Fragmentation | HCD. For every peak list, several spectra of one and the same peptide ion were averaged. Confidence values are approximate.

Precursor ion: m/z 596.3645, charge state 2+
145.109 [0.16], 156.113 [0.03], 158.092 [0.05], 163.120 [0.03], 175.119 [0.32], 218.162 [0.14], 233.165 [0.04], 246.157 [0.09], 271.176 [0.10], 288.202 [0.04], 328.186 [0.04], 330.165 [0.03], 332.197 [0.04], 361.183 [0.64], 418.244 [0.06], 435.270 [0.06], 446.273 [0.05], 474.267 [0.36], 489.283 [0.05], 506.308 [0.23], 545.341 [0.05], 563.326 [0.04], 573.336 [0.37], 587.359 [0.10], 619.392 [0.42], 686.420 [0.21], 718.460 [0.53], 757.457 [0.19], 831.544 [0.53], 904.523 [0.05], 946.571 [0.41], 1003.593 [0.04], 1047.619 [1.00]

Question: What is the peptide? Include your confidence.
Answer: [iTRAQ4plex]-TDIVIAFIR
Reliability: almost certain
Close rivals: none found

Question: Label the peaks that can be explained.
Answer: tag ion 145.109, y(1)-NH3 158.092, y(1) 175.119, a(1) 218.162, b(1) 246.157, y(2)-NH3 271.176, y(2) 288.202, int. DIV 328.186, int. IAF 332.197, b(2) 361.183, y(3)-NH3 418.244, y(3) 435.270, a(3) 446.273, b(3) 474.267, y(4)-NH3 489.283, y(4) 506.308, a(4) 545.341, b(4) 573.336, prec-H2O^2+ 587.359, y(5) 619.392, b(5) 686.420, y(6) 718.460, b(6) 757.457, y(7) 831.544, b(7) 904.523, y(8) 946.571